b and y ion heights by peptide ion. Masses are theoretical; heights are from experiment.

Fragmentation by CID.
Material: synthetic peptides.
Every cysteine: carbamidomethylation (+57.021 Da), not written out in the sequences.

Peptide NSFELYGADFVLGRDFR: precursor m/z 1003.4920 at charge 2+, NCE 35
322.19 / 43 "y2";
349.15 / 2 "b3";
437.21 / 3 "y3";
478.19 / 3 "b4";
505.28 / 9 "y8²⁺";
591.28 / 6 "b5";
626.83 / 3 "y11²⁺";
650.34 / 3 "y5";
754.34 / 4 "b6";
763.42 / 4 "y6";
764.90 / 16 "y13²⁺";
811.36 / 1 "b7";
829.42 / 2 "y14²⁺";
862.49 / 2 "y7";
882.40 / 4 "b8";
902.95 / 5 "y15²⁺";
946.47 / 3 "y16²⁺";
997.43 / 2 "b9";
1009.56 / 26 "y8";
1124.58 / 2 "y9";
1243.56 / 1 "b11";
1252.64 / 3 "y11";
1356.65 / 2 "b12";
1415.71 / 3 "y12";
1569.77 / 2 "b14";
1684.80 / 100 "b15";
1831.86 / 3 "b16"

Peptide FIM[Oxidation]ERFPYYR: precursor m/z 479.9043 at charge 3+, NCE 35
261.16 / 4 "b2";
299.65 / 3 "y4²⁺";
347.17 / 2 "b5²⁺";
408.20 / 2 "b3";
420.71 / 3 "b6²⁺";
451.24 / 5 "y6²⁺";
501.25 / 2 "y3";
515.76 / 10 "y7²⁺";
589.28 / 100 "y8²⁺";
598.30 / 6 "y4";
645.82 / 12 "y9²⁺";
840.41 / 1 "b6"

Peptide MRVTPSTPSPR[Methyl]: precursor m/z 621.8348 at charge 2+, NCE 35
189.13 / 10 "y1";
286.19 / 11 "y2";
288.15 / 23 "b2";
293.16 / 1 "b5²⁺";
329.68 / 3 "y6²⁺";
336.68 / 2 "b6²⁺";
373.22 / 2 "y3";
378.21 / 10 "y7²⁺";
387.22 / 7 "b3";
428.73 / 5 "y8²⁺";
435.73 / 4 "b8²⁺";
470.27 / 41 "y4";
478.26 / 4 "y9²⁺";
479.24 / 2 "b9²⁺";
488.26 / 21 "b4";
527.77 / 10 "b10²⁺";
556.31 / 16 "y10²⁺";
571.32 / 17 "y5";
585.32 / 22 "b5";
658.35 / 11 "y6";
672.35 / 10 "b6";
755.40 / 100 "y7";
773.40 / 40 "b7";
856.45 / 38 "y8";
870.45 / 2 "b8";
955.52 / 69 "y9";
957.48 / 53 "b9";
1054.54 / 18 "b10"

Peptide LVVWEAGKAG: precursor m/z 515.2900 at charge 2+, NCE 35
147.08 / 2 "y2";
213.16 / 36 "b2";
275.17 / 6 "y3";
312.23 / 20 "b3";
332.19 / 16 "y4";
359.68 / 2 "y7²⁺";
403.23 / 26 "y5";
409.21 / 33 "y8²⁺";
442.26 / 100 "b8²⁺";
458.75 / 5 "y9²⁺";
477.77 / 69 "b9²⁺";
498.31 / 22 "b4";
532.27 / 26 "y6";
627.35 / 20 "b5";
698.39 / 19 "b6";
718.35 / 61 "y7";
755.41 / 15 "b7";
817.42 / 88 "y8";
883.50 / 61 "b8";
916.49 / 2 "y9";
954.54 / 2 "b9"

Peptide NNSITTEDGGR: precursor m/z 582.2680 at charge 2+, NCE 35
175.12 / 3 "y1";
229.09 / 10 "b2";
267.12 / 2 "y5²⁺";
289.16 / 7 "y3";
316.13 / 17 "b3";
368.17 / 2 "y7²⁺";
404.19 / 10 "y4";
429.21 / 8 "b4";
468.23 / 2 "y9²⁺";
525.25 / 7 "y10²⁺";
530.26 / 8 "b5";
533.23 / 13 "y5";
631.30 / 3 "b6";
634.28 / 23 "y6";
735.33 / 100 "y7";
760.35 / 3 "b7";
848.41 / 40 "y8";
875.37 / 5 "b8";
935.44 / 18 "y9";
989.42 / 5 "b10"

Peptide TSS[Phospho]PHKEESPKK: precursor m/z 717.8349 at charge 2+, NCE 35
275.21 / 3 "y2";
356.09 / 2 "b3";
372.26 / 8 "y3";
459.29 / 18 "y4";
491.77 / 6 "y8²⁺";
532.21 / 14 "b9²⁺";
540.30 / 100 "y9²⁺";
580.73 / 2 "b10²⁺";
588.34 / 11 "y5";
590.20 / 4 "b5";
623.79 / 13 "y10²⁺";
644.78 / 28 "b11²⁺";
845.47 / 7 "y7";
847.33 / 3 "b7";
976.38 / 11 "b8";
982.53 / 1 "y8";
1063.41 / 5 "b9";
1079.58 / 19 "y9";
1288.56 / 3 "b11"

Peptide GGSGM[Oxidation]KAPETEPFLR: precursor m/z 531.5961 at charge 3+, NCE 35
175.12 / 14 "y1";
218.14 / 2 "y3²⁺";
266.67 / 49 "y4²⁺";
267.62 / 8 "b6²⁺";
288.20 / 9 "y2";
303.14 / 8 "b7²⁺";
331.19 / 4 "y5²⁺";
351.67 / 14 "b8²⁺";
381.71 / 22 "y6²⁺";
406.14 / 6 "b5";
416.19 / 32 "b9²⁺";
435.27 / 14 "y3";
446.23 / 3 "y7²⁺";
466.71 / 32 "b10²⁺";
494.76 / 78 "y8²⁺";
532.32 / 13 "y4";
534.23 / 9 "b6";
579.76 / 4 "b12²⁺";
594.32 / 2 "y10²⁺";
605.27 / 100 "b7";
653.29 / 2 "b13²⁺";
661.37 / 21 "y5";
667.84 / 3 "y11²⁺";
696.35 / 18 "y12²⁺";
702.32 / 2 "b8";
709.83 / 12 "b14²⁺";
739.87 / 10 "y13²⁺";
762.41 / 31 "y6";
768.38 / 1 "y14²⁺";
831.37 / 24 "b9";
891.46 / 4 "y7";
932.41 / 5 "b10";
988.51 / 5 "y8";
1061.46 / 12 "b11"

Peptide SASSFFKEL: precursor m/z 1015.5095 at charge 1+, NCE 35
389.24 / 8 "y3";
480.21 / 3 "b5";
536.31 / 10 "y4";
627.28 / 11 "b6";
683.38 / 3 "y5";
755.37 / 14 "b7";
770.41 / 6 "y6";
857.44 / 9 "y7";
884.41 / 100 "b8"

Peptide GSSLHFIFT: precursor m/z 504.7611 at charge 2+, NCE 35
267.13 / 54 "y2";
371.70 / 1 "b7²⁺";
432.73 / 3 "y7²⁺";
445.23 / 40 "b8²⁺";
476.25 / 1 "y8²⁺";
482.24 / 10 "b5";
527.29 / 2 "y4";
629.30 / 4 "b6";
664.35 / 1 "y5";
742.39 / 100 "b7";
864.46 / 2 "y7";
889.46 / 69 "b8"

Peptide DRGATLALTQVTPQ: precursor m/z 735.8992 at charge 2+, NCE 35
244.13 / 35 "y2";
345.18 / 16 "y3";
400.19 / 2 "b4";
444.25 / 3 "y4";
501.24 / 2 "b5";
563.81 / 3 "b11²⁺";
572.30 / 8 "y5";
614.33 / 20 "b6";
662.86 / 17 "b13²⁺";
673.35 / 15 "y6";
678.39 / 7 "y13²⁺";
685.36 / 40 "b7";
786.44 / 9 "y7";
798.45 / 20 "b8";
857.47 / 7 "y8";
899.49 / 13 "b9";
970.56 / 2 "y9";
1027.55 / 12 "b10";
1071.60 / 2 "y10";
1126.62 / 32 "b11";
1227.67 / 100 "b12";
1324.72 / 1 "b13"

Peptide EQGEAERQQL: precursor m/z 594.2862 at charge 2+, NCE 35
258.11 / 31 "b2";
260.16 / 7 "y2";
337.19 / 5 "y5²⁺";
388.22 / 19 "y3";
464.71 / 29 "b8²⁺";
465.74 / 5 "y8²⁺";
515.21 / 14 "b5";
528.74 / 95 "b9²⁺";
529.76 / 19 "y9²⁺";
544.32 / 100 "y4";
644.25 / 17 "b6";
673.36 / 45 "y5";
744.40 / 60 "y6";
800.35 / 12 "b7";
873.44 / 7 "y7";
928.41 / 12 "b8";
930.46 / 33 "y8"